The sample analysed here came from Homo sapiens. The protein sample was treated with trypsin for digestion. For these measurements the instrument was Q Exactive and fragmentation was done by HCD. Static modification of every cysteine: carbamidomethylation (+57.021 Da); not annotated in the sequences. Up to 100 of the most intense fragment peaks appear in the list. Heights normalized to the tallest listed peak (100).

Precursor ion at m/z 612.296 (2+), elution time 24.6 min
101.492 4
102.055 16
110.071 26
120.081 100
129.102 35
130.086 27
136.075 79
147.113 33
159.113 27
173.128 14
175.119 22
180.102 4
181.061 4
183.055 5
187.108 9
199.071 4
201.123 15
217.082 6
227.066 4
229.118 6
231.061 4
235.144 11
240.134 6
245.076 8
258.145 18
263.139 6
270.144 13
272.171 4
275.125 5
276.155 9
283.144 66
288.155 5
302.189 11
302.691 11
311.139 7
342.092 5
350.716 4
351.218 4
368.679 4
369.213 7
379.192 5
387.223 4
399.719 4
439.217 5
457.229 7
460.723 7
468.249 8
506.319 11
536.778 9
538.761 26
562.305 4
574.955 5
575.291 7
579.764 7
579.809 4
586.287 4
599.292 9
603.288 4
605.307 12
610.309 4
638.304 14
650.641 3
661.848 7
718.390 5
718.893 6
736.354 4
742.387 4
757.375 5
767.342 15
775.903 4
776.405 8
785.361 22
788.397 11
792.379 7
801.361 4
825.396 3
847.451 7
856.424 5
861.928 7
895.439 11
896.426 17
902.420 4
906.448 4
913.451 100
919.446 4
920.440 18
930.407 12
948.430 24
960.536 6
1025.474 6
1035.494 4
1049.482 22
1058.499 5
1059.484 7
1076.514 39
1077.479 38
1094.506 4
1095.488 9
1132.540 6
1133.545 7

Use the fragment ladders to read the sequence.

The precursor, m/z 612.296 with charge state 2+, has neutral mass 1222.577 Da.

The y ladder begins at 19.018 (water plus a proton) and is read from the C-terminus:
y1 147.113: +128.095 = K
y2 276.155: +129.042 = E
y3 439.217: +163.062 = Y
y4 586.287: +147.070 = F
y5 742.387: +156.100 = R
y6 856.424: +114.037 = N
y7 913.451: +57.027 = G
y8 1076.514: +163.063 = Y
MH+ exceeds the last y ion by 147.07, corresponding to F

Here is the b series, read from the N-terminus and starting from a proton (1.007):
b2 311.139: +310.132 = a mass that would fit F + Y
b ion 638.304: +327.165 = a gap of unknown composition
b ion 948.430: +310.126 = a mass that would fit F + Y
b ion 1077.479: +129.049 = E
Difference between MH+ less water and the last b ion: 128.10 = K

Calculated mass 1222.577 Da; matched peptide FYGNRFYEK.

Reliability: confident, 99%
Annotated peaks: 120.081 [immonium F], 913.451 [y7], 136.075 [immonium Y], 283.144 [a2], 1076.514 [y8], 1077.479 [b8], 129.102 [y1-H2O], 147.113 [y1], 130.086 [y1-NH3], 538.761 [y8^2], 948.430 [b7], 1049.482 [a8], 258.145 [y2-H2O], 920.440 [a7], 896.426 [y7-NH3], 102.055 [immonium E], 638.304 [b5], 895.439 [y7-H2O], 276.155 [y2], 457.229 [y7^2], 311.139 [b2], 439.217 [y3], 856.424 [y6], 1058.499 [y8-H2O], 610.309 [a5], 603.288 [precursor-H2O^2], 586.287 [y4], 742.387 [y5]